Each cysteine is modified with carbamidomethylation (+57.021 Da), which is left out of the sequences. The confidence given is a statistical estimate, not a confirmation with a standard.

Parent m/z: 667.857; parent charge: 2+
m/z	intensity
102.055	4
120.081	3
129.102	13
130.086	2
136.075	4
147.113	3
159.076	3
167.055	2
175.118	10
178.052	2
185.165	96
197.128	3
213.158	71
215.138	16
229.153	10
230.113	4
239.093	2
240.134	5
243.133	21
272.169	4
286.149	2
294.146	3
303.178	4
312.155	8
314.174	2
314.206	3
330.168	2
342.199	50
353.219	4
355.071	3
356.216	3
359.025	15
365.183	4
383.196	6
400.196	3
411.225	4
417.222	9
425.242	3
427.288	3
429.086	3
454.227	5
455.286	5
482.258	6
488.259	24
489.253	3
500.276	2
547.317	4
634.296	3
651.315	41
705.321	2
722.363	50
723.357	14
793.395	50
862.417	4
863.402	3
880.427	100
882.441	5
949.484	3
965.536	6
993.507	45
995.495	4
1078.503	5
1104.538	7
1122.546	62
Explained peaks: immonium E 102.055 | immonium Y 136.075 | int. SA 159.076 | y(1) 175.118 | a(2) 185.165 | b(2) 213.158 | int. IE-CO 215.138 | int. SAA 230.113 | int. IE 243.133 | y(2)-NH3 286.149 | y(2) 303.178 | int. ELS-H2O 312.155 | a(3) 314.206 | int. ELS 330.168 | b(3) 342.199 | int. IEL 356.216 | y(3)-NH3 400.196 | y(3) 417.222 | a(4) 427.288 | b(4) 455.286 | y(4) 488.259 | y(5)-NH3 634.296 | y(5) 651.315 | y(6)-NH3 705.321 | y(6) 722.363 | y(7) 793.395 | y(8)-H2O 862.417 | y(8)-NH3 863.402 | y(8) 880.427 | y(9) 993.507 | y(10)-H2O 1104.538 | y(10) 1122.546
Proposed peptides: {"VIELSAAYANQR": "99%"}
Calculated mass: 1333.6990 Da; Measured neutral mass: 1333.699 Da

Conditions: The sample originates from Bacillus subtilis. The study compares the proteome of Bacillus subtilis grown in two biofilm modes, pellicle biofilm and swarming, and the bacterial response to cerium oxide and SiO2 nanoparticles at high and low concentrations in each mode. Shotgun proteomics was used to find differences linked to growth mode, such as sporulation, and to nanoparticle exposure, such as iron homeostasis. The sample: strain: NCIB3610. Protease: trypsin. Note that the instrument was Q Exactive.